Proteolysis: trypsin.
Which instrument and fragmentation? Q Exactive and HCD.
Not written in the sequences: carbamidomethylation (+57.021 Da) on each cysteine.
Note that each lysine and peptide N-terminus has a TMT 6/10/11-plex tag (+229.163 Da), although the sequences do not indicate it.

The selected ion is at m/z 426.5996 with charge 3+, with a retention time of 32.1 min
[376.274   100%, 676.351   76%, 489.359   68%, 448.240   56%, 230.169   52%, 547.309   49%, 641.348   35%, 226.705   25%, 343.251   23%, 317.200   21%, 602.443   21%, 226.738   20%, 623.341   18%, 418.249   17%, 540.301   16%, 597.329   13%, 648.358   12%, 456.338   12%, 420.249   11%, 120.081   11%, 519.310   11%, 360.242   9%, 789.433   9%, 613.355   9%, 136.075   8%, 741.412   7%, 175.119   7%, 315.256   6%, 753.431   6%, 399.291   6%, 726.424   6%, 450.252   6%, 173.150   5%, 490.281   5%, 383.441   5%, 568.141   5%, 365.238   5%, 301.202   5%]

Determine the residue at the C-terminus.
Lysine (K).

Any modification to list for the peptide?
None to report.

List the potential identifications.
SMVELLK, 0.99

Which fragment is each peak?
230.169 (intact tag), 317.200 (b1), 376.274 (y1), 420.249 (a2), 448.240 (b2), 489.359 (y2), 519.310 (a3), 547.309 (b3), 602.443 (y3), 648.358 (a4), 676.351 (b4), 789.433 (b5)